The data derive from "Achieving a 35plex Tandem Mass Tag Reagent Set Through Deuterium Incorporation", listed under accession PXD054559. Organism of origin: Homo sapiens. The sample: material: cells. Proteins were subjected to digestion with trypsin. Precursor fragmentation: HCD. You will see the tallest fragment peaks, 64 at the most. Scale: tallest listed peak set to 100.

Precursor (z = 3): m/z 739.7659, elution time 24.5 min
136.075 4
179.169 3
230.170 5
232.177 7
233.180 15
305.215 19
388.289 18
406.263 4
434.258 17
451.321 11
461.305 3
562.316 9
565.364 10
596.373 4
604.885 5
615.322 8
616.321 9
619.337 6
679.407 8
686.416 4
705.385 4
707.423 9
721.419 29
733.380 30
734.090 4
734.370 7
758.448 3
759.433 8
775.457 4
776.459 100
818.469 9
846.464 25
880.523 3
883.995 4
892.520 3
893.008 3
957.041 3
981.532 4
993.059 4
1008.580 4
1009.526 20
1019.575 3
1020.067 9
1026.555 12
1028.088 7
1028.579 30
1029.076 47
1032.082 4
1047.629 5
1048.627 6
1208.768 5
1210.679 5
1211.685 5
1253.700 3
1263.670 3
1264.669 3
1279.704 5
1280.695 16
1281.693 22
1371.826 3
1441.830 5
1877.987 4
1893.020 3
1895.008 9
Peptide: [+304.2071]-EQGNIYK[+304.2071]PNNK[+304.2071] (confidence 0.99)
Theoretical neutral mass: 2216.2735 Da | Bond coverage: 10 of 10 | Source protein: Caveolin-1 (CAV1, Q03135) | Residues: 20-30 | Organism: Homo sapiens | Observed mass: 2216.276 Da
Peak identities:
* 451.32 = y1
* 565.36 = y2
* 679.41 = y3
* 776.46 = y4
* 1208.77 = y5
* 604.89 = y5++
* 1371.83 = y6
* 686.42 = y6++
* 892.52 = y10++
* 434.26 = b1
* 562.32 = b2
* 619.34 = b3
* 733.38 = b4
* 846.46 = b5
* 1009.53 = b6
* 1441.83 = b7
* 721.42 = b7++
* 884.00 = b10++
* 758.45 = y4-H2O
* 759.43 = y4-NH3
* 596.37 = y5-NH3++
* 406.26 = a1
* 705.39 = a4
* 818.47 = a5
* 981.53 = a6
* 734.09 = prec-NH3+++
* 136.08 = imm(Y)
* 305.22 = cleaved tag